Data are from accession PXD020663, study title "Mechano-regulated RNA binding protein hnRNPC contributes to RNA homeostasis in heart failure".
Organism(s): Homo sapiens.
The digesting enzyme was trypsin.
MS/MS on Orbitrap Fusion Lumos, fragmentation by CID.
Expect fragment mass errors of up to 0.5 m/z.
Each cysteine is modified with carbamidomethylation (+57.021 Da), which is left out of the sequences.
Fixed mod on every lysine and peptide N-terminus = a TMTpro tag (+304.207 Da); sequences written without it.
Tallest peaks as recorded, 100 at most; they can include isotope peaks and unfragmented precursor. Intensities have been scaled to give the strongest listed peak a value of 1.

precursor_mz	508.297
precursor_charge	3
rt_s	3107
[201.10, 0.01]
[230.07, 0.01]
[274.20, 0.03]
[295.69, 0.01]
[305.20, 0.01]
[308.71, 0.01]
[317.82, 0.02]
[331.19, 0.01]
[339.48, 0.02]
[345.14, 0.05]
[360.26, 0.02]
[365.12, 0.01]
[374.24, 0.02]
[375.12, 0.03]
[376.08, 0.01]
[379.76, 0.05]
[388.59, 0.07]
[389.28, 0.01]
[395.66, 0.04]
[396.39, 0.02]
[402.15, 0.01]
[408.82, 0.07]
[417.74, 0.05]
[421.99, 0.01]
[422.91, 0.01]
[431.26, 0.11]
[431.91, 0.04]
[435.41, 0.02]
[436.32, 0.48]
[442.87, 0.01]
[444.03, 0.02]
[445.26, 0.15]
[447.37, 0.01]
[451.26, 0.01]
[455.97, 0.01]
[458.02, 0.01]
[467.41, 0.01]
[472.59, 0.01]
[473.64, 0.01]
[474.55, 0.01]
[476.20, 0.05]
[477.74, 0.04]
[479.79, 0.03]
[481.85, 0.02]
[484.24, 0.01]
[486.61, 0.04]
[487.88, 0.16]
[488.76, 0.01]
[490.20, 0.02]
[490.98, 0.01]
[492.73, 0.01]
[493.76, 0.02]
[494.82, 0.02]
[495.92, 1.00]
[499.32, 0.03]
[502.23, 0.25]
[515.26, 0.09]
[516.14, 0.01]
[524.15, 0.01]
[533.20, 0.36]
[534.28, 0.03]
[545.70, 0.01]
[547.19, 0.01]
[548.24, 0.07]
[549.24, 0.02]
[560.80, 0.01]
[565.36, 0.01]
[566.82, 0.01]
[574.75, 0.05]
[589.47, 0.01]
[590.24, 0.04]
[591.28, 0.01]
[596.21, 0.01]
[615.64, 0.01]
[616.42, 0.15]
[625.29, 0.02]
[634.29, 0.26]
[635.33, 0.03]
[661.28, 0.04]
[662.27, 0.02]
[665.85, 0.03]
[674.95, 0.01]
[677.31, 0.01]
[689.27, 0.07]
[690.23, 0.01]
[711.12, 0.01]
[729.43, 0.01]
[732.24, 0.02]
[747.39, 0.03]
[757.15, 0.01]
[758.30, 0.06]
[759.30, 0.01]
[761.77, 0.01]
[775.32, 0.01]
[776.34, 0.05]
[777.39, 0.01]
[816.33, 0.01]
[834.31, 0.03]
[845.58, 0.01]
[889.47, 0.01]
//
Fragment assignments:
274.20	y2
375.12	y3
476.20	y4
634.29	y6
747.39	y7
374.24	y7^2+
834.31	y8
417.74	y8^2+
590.24	b3
689.27	b4
776.34	b5
445.26	b6^2+
574.75	b9^2+
625.29	b10^2+
758.30	b5-18
436.32	b6-18^2+
616.42	b10-18^2+
661.28	a4
495.92	y10^2+ or b7^2+
533.20	y5 or b2
502.23	prec-18^3+
376.08	y3 M+1
591.28	b3 M+1
635.33	y6 M+1
690.23	b4 M+1
759.30	b5-18 M+1
777.39	b5 M+1
Best candidate: EVGVSITGTTVR
Probability: 0.99
Chemical formula: C59[13C]7H116N16[15N]2O22 | Calculated mass: 1521.8687 Da | Observed mass: 1521.869 Da | Residues whose order the peaks leave open: E1-G3, T7-G8, V11-R12